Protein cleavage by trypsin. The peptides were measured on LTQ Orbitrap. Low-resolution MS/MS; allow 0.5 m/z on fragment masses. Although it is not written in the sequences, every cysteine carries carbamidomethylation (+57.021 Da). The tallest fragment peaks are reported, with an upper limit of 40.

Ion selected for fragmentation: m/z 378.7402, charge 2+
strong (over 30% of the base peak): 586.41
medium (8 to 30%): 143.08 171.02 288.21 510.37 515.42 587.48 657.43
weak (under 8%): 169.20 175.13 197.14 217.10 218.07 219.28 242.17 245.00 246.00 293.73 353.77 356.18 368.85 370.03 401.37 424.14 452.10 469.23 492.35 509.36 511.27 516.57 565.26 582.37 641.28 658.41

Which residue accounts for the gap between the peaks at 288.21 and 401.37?
Observed 113.16, residue mass 113.08, matched to leucine or isoleucine (L/I).

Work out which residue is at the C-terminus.
Residue: arginine (R).

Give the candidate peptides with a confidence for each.
1) VAANLIR - 98%

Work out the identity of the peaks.
y(1)+: 175.13
y(2)+: 288.21
y(3)+: 401.37
y(4)+: 515.42
y(5)+: 586.41
y(6)+: 657.43
b(2)+: 171.02
b(3)+: 242.17
b(4)+: 356.18
b(5)+: 469.23
b(6)+: 582.37
b(6)-NH3+: 565.26
a(2)+: 143.08
y(4)+ M+1: 516.57
y(5)+ M+1: 587.48
y(6)+ M+1: 658.41

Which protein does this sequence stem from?
Proteasome subunit beta (Os06g0139900, A0A0P0WSS1), residues 103 to 109; it is shared, with other genes numbering 2.